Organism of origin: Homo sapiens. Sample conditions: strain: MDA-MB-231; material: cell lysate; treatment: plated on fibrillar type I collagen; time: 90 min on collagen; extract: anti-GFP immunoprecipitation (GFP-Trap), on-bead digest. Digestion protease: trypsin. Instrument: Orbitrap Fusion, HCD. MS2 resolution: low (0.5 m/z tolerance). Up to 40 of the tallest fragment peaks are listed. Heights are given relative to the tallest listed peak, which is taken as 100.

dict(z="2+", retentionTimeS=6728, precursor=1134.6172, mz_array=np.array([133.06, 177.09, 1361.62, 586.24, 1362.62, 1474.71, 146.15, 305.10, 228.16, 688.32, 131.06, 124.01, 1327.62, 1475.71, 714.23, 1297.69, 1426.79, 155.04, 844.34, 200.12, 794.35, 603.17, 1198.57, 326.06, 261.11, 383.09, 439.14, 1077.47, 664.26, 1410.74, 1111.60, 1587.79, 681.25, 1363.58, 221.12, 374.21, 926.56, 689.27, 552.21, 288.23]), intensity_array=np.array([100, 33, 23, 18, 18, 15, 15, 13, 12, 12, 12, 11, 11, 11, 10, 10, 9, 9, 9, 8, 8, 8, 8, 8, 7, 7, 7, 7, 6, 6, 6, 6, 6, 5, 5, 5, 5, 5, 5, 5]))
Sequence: NLAGPVEIIGNIM[Oxidation]EISNLLNK 0.90
Chemical formula: C99H170N26O32S | Calculated monoisotopic mass: 2267.2195 Da | Matched intensity: 32% | Backbone bonds with an ion: 9 of 20 | Source protein: SH3 and PX domain-containing protein 2A (SH3PXD2A, Q5TCZ1) | Location: 333-353 | Organism: Homo sapiens | Precursor neutral mass: 2267.220 Da
Labelled peaks: a2 (200.12), b2 (228.16), y2 (261.11), y3 (374.21), b6 (552.21), b7-NH3 (664.26), b7 (681.25), y6 (688.32), y6 iso1 (689.27), b8 (794.35), y9 (1077.47), y12 (1361.62), y12 iso1 (1362.62), y13 (1474.71), y13 iso1 (1475.71), y14 (1587.79)